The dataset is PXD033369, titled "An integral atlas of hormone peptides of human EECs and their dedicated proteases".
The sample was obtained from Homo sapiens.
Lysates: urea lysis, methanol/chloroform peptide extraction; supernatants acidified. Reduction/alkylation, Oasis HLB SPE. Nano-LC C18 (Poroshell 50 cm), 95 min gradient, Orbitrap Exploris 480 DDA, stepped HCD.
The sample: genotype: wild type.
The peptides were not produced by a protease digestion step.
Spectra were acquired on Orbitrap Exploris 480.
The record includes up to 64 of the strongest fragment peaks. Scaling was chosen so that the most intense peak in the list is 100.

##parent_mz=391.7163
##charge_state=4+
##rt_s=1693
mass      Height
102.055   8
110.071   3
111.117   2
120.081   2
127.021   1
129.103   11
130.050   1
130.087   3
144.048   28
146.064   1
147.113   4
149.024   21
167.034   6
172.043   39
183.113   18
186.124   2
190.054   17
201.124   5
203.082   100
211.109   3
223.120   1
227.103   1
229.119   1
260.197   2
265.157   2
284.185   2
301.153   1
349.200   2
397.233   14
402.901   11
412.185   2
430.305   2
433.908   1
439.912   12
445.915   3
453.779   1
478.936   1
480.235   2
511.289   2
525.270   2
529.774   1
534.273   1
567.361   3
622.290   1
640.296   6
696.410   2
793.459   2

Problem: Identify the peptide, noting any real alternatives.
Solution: EVEGKDLPEHAVLK 99%

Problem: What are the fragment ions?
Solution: a1+ (102.055); Imm-H (110.071); y1-H2O+ (129.103); y1-NH3+ (130.087); y1+ (147.113); a2+ (201.124); b2-H2O+ (211.109); b2+ (229.119); y2+ (260.197); y7+++ (265.157); y5++ (284.185); internal GKD (301.153); y7++ (397.233); y11+++ (402.901); y4+ (430.305); y12+++ (445.915); y8++ (453.779); y13+++ (478.936); y9++ (511.289); b5-H2O+ (525.270); internal PEHAV (534.273); y5+ (567.361); b6-H2O+ (640.296); y6+ (696.410); y7+ (793.459)